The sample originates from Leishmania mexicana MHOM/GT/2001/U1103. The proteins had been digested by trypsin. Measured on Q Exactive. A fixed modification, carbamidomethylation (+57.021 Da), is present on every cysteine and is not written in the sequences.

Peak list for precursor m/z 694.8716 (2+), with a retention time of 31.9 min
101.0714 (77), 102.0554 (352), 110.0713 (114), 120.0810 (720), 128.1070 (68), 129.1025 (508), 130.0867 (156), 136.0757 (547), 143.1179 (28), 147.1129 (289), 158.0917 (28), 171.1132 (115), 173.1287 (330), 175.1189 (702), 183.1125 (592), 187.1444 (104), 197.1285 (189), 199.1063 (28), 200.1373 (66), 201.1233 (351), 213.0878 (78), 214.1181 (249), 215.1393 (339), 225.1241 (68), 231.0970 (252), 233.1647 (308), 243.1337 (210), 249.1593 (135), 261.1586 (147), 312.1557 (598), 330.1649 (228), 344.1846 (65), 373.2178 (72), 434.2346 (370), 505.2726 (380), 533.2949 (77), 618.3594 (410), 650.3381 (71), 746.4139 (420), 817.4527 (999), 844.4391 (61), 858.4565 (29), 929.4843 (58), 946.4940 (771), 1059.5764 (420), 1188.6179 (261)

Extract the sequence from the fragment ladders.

For the precursor at m/z 694.8716 in charge state 2+, the neutral mass is 1387.729 Da.

y ladder, read from the C-terminal end, beginning with water plus a proton (19.018):
y1 175.1189: +156.1011 = R
y 434.2346: +259.1157 = tentatively C(+57.02) + V, or K + M, or M + Q, order unknown
y 505.2726: +71.0380 = A
y 618.3594: +113.0868 = L/I
y 746.4139: +128.0545 = Q
y 817.4527: +71.0388 = A
y 946.4940: +129.0413 = E
y 1059.5764: +113.0824 = L/I
y 1188.6179: +129.0415 = E
From the last y ion to the whole peptide (MH+): 200.12 = tentatively L/I + S, or T + V, order unknown

The b ladder begins at 1.007 (a proton) and is read from the N-terminus:
b2 201.1233: +200.1160 = tentatively L/I + S, or T + V, order unknown
b3 330.1649: +129.0416 = E

Partial sequence: (200.1160 Da)ELEAQLA(259.1157 Da)R. L is written for L/I.

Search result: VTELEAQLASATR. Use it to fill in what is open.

- VT: calculated 200.116, observed 200.1160
- SAT: calculated 259.117, observed 259.1157
Calculated mass 1387.731 Da; observed 1387.729 Da.

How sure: 99%
Assigned peaks: [(101.0714, "immonium Q"), (102.0554, "immonium E"), (158.0917, "y1-NH3"), (173.1287, "a2"), (175.1189, "y1"), (183.1125, "b2-H2O"), (201.1233, "b2"), (213.0878, "int. TE-H2O"), (215.1393, "int. EL-CO"), (225.1241, "int. EL-H2O"), (231.0970, "int. TE"), (243.1337, "int. EL"), (312.1557, "b3-H2O"), (330.1649, "b3"), (434.2346, "y4"), (505.2726, "y5"), (618.3594, "y6"), (746.4139, "y7"), (817.4527, "y8"), (946.4940, "y9"), (1059.5764, "y10"), (1188.6179, "y11")]